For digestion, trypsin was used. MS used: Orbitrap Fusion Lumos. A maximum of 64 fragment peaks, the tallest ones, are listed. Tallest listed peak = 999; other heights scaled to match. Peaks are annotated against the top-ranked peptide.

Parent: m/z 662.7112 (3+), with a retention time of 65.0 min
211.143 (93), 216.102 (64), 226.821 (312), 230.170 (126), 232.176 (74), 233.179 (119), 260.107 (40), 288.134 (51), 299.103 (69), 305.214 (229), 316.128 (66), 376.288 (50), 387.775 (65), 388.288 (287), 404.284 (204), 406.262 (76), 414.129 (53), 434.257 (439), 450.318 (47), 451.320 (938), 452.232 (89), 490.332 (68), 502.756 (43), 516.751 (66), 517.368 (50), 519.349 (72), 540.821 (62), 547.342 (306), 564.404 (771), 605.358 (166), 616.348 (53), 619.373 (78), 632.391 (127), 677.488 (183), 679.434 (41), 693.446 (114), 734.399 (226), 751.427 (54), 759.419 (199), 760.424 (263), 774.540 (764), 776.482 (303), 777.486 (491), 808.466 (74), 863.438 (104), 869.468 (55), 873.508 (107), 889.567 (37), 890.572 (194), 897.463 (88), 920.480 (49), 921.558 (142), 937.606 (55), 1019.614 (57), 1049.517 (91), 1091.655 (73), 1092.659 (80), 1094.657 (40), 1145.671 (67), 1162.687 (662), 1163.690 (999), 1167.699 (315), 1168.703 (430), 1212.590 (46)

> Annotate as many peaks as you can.
451.320: y1
564.404: y2
677.488: y3
774.540: y4
387.775: y4++
937.606: y5
316.128: b2
920.480: b5
1049.517: b6
1212.590: b7
452.232: b5-NH3++
516.751: b6-NH3++
288.134: a2
605.358: internal DGK[+304.2071]
619.373: internal GK[+304.2071]E
734.399: internal EDGK[+304.2071]
305.214: cleaved tag

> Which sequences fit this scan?
WEDGK[+304.2071]EYPLIK[+304.2071]
Confidence: near certain, 99%

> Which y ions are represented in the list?
y1, y2, y3, y4 and y5.